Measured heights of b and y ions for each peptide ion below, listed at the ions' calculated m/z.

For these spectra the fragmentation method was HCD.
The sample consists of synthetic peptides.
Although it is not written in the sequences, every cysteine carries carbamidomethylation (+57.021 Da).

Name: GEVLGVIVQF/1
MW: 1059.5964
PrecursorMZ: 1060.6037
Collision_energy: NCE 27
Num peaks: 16
166.086 1 y1
187.071 2 b2
286.140 16 b3
294.145 18 y2
393.213 8 y3
399.224 15 b4
456.245 27 b5
506.297 8 y4
555.314 100 b6
605.366 3 y5
662.387 3 y6
668.398 72 b7
767.466 31 b8
775.471 4 y7
874.540 1 y8
895.525 8 b9

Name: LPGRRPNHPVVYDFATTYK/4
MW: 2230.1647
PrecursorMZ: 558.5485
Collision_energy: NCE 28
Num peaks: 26
147.113 13 y1
310.176 9 y2
310.179 9 b8³⁺
365.692 5 y6²⁺
375.553 32 b10³⁺
408.576 22 b11³⁺
411.224 12 y3
423.206 4 y7²⁺
464.765 48 b8²⁺
501.272 42 b13³⁺
504.737 6 y8²⁺
512.271 36 y4
554.271 19 y9²⁺
562.825 93 b10²⁺
583.309 49 y5
612.360 100 b11²⁺
641.339 5 b17³⁺
655.343 5 y16³⁺
693.891 15 b12²⁺
730.377 43 y6
751.405 100 b13²⁺
824.939 16 b14²⁺
845.404 51 y7
860.458 7 b15²⁺
1008.467 35 y8
1107.536 19 y9

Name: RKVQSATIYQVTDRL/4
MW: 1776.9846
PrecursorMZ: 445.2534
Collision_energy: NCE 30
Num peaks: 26
132.102 19 y1
252.642 5 y4²⁺
257.821 1 b7³⁺
285.203 2 b2
288.203 21 y2
300.185 1 b5²⁺
302.177 3 y5²⁺
335.703 2 b6²⁺
366.206 1 y6²⁺
384.272 1 b3
386.227 21 b7²⁺
403.230 17 y3
442.769 48 b8²⁺
459.261 5 b12³⁺
504.278 100 y4
504.280 100 y8²⁺
512.330 5 b4
524.301 11 b9²⁺
588.330 7 b10²⁺
599.362 2 b5
603.346 74 y5
670.399 4 b6
731.405 15 y6
771.447 14 b7
884.531 11 b8
1047.595 3 b9

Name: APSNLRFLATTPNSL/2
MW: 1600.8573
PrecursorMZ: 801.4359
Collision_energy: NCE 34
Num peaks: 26
132.102 6 y1
169.097 10 b2
219.134 17 y2
256.129 5 b3
333.177 14 y3
370.172 5 b4
393.716 2 b7²⁺
430.230 100 y4
450.259 11 b8²⁺
483.256 4 b5
485.777 5 b9²⁺
531.277 14 y5
536.301 2 b10²⁺
586.825 2 b11²⁺
639.357 15 b6
692.373 1 b13²⁺
786.426 9 b7
899.510 28 b8
970.547 32 b9
1071.595 27 b10
1119.616 5 y10
1172.642 80 b11
1232.700 2 y11
1346.743 3 y12
1383.738 7 b13
1433.775 8 y13

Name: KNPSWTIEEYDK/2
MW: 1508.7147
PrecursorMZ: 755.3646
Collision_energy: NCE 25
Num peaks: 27
147.113 8 y1
243.145 30 b2
262.140 7 y2
340.198 1 b3
425.203 8 y3
427.230 3 b4
478.745 1 b8²⁺
543.267 1 b9²⁺
554.246 7 y4
585.769 1 y9²⁺
613.309 4 b5
634.296 22 y10²⁺
682.312 5 b11²⁺
683.288 10 y5
691.317 22 y11²⁺
714.357 3 b6
796.372 7 y6
827.441 3 b7
897.420 15 y7
956.484 4 b8
1083.499 11 y8
1085.526 5 b9
1170.531 7 y9
1248.589 3 b10
1267.584 100 y10
1363.616 8 b11
1381.627 23 y11

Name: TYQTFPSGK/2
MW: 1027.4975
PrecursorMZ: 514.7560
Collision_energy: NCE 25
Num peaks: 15
147.113 2 y1
204.134 3 y2
265.118 39 b2
268.147 1 y5²⁺
291.166 4 y3
382.701 17 y7²⁺
388.219 37 y4
393.177 9 b3
464.232 10 y8²⁺
494.225 4 b4
535.287 17 y5
636.335 54 y6
641.293 1 b5
764.394 100 y7
927.457 5 y8

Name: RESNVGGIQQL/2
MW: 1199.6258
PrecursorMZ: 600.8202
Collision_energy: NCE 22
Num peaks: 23
132.102 7 y1
260.160 60 y2
286.151 3 b2
322.162 1 b6²⁺
350.672 5 b7²⁺
373.183 2 b3
388.219 31 y3
407.214 30 b8²⁺
471.244 33 b9²⁺
487.226 10 b4
501.303 3 y4
535.273 96 b10²⁺
558.325 6 y5
586.294 53 b5
615.346 19 y6
643.316 19 b6
700.337 37 b7
714.414 4 y7
813.421 100 b8
828.457 1 y8
915.489 1 y9
941.480 87 b9
1069.538 6 b10

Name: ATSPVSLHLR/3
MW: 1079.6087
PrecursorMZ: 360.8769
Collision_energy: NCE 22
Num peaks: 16
173.092 21 b2
175.119 4 y1
213.135 2 y3²⁺
260.124 1 b3
269.677 1 y4²⁺
288.203 5 y2
313.193 5 y5²⁺
362.727 14 y6²⁺
411.253 100 y7²⁺
425.262 12 y3
454.769 79 y8²⁺
505.293 6 y9²⁺
538.346 7 y4
625.378 39 y5
724.446 14 y6
821.499 4 y7